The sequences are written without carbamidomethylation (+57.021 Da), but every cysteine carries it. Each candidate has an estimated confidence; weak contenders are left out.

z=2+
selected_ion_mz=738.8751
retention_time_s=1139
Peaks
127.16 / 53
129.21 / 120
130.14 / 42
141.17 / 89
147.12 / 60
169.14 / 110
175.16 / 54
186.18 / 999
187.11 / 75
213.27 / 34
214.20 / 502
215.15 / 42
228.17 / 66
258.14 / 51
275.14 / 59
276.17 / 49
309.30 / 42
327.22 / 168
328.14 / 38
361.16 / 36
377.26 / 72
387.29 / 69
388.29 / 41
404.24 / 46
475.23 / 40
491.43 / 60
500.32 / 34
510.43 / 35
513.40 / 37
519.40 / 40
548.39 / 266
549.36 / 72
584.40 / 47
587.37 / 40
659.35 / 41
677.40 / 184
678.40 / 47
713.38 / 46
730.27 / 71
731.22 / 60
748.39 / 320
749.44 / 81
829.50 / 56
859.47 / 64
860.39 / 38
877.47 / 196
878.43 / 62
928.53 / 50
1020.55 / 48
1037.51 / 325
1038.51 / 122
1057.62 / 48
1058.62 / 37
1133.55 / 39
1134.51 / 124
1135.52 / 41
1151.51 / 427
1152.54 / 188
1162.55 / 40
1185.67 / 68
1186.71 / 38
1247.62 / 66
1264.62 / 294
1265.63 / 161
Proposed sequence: KYQEVNQSLPDR
Reliability: 90%
PTMs: none | Calculated mass: 1475.7369 Da | Precursor mass error: -0.8 ppm | Matched intensity: 8% | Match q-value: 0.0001 | Organism: Exaiptasia diaphana
Assigned peaks: y1 175.16, b2-NH3 275.14, y3 387.29, y4 500.32, y5 587.37, y7 829.50, y8 928.53, y9 1057.62, y9 M+1 1058.62, y10 1185.67, y10 M+1 1186.71

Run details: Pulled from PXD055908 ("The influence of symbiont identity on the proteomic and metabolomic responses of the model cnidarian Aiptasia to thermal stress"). The sample is from Exaiptasia diaphana. The sample: material: host tissue fraction (symbionts removed). Enzyme: trypsin. Peptides were fragmented with HCD and the spectra were recorded on Orbitrap Fusion Lumos. The fragment scans are low resolution (about ±0.5 m/z).